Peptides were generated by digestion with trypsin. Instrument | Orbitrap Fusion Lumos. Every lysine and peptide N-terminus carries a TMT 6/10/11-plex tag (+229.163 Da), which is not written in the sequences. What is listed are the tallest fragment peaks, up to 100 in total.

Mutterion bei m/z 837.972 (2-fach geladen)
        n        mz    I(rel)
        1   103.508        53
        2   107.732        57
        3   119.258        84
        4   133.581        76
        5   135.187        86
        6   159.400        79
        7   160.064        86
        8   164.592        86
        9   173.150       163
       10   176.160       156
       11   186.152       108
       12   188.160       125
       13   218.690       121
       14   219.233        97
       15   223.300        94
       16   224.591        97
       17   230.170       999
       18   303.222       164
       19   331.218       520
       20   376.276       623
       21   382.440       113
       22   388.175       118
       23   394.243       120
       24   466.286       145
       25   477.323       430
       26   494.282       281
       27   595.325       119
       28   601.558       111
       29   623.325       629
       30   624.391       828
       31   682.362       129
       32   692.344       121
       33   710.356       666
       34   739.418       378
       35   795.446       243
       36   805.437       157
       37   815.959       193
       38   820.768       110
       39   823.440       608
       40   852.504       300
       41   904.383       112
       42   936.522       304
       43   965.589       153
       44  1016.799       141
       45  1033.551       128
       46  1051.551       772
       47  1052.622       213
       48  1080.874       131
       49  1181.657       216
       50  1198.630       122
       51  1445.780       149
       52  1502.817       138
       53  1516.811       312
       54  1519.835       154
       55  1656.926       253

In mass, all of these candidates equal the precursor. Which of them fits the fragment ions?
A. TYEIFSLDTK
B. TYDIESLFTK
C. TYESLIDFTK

Chosen: C (TYESLIDFTK). Count of matched b and y ions: 8 for A, 8 for B and 16 for C.

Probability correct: 99%
Peak labels:
whole tag 230.170
a1 303.222
b1 331.218
y1 376.276
a2 466.286
y2 477.323
b2 494.282
a3 595.325
b3 623.325
y3 624.391
a4 682.362
b4-H2O 692.344
b4 710.356
y4 739.418
a5 795.446
b5-H2O 805.437
b5 823.440
y5 852.504
b6 936.522
y6 965.589
b7 1051.551
y7 1052.622
y8 1181.657
b8 1198.630